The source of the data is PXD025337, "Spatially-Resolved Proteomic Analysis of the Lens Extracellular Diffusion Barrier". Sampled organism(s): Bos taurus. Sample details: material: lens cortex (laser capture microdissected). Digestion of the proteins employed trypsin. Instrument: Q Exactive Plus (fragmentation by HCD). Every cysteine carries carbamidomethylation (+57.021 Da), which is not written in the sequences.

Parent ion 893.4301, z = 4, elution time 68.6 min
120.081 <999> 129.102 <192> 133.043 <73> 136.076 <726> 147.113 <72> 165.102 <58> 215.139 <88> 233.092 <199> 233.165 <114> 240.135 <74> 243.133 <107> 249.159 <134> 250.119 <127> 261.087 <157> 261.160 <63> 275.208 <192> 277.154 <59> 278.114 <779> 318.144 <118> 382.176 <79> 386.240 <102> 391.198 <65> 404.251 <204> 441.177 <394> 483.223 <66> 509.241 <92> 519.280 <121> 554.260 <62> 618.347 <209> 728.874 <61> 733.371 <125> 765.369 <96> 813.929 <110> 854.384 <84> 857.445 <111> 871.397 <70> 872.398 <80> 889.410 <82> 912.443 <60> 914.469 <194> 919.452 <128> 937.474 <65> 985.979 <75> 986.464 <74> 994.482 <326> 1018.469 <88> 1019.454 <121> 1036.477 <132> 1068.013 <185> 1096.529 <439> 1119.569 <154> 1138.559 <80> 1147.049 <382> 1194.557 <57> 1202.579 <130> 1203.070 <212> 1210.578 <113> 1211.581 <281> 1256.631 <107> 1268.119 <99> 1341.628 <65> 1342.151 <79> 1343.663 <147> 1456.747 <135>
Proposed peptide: YNYITSFFIETGFCNSGILSHSLWDVDEKK
Assignment confidence: very strong
Other contenders: none in contention
Calculated monoisotopic mass: 3569.6813 Da | Precursor mass error: +2.8 ppm | Backbone bonds with an ion: 24 of 29 | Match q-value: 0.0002 | Organism: Bos taurus | Neutral mass: 3569.691 Da | Order not shown by the fragments: Y1-N2, T5-F7, G17-I18, S22-L23
Assignments:
imm(F) 120.081
y(1)-H2O 129.102
imm(C(cam)) 133.043
imm(Y) 136.076
y(1) 147.113
internal IT 215.139
internal FI-CO 233.165
internal IE 243.133
internal YI-CO 249.159
a(2) 250.119
b(2)-NH3 261.087
internal FI 261.160
y(2) 275.208
internal YI 277.154
b(2) 278.114
internal SFF 382.176
y(3)-H2O 386.240
internal NYI 391.198
y(3) 404.251
b(3) 441.177
internal TSFF 483.223
y(4) 519.280
b(4) 554.260
y(5) 618.347
y(12)++ 728.874
y(6) 733.371
y(14)++ 813.929
y(15)++ 857.445
b(7)-H2O 871.397
b(7) 889.410
y(16)++ 914.469
y(7) 919.452
y(17)-NH3++ 985.979
y(17)++ 994.482
b(8)-H2O 1018.469
b(8)-NH3 1019.454
b(8) 1036.477
y(18)++ 1068.013
y(19)++ 1096.529
y(9) 1119.569
y(20)++ 1147.049
y(21)-H2O++ 1202.579
y(21)-NH3++ 1203.070
y(21)++ 1211.581
y(10) 1256.631
y(22)++ 1268.119
y(11) 1343.663
y(12) 1456.747